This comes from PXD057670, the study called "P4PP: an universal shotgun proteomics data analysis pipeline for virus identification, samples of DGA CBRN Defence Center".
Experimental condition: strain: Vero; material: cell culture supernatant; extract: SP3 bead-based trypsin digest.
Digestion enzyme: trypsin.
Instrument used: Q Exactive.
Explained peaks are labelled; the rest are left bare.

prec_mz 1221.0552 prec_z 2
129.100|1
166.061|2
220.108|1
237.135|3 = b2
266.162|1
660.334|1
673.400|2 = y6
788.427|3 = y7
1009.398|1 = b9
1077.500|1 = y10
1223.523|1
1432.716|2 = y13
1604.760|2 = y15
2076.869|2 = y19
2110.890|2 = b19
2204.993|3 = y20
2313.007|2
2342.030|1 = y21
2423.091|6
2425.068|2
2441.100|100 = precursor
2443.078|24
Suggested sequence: VHKECCHGDLLECADDRADLAK, 90%
Chemical formula: C99H161N31O35S3; Calculated monoisotopic mass: 2440.0933 Da; Explained intensity: 75%; Bonds covered: 9 of 21; Precursor neutral mass: 2440.096 Da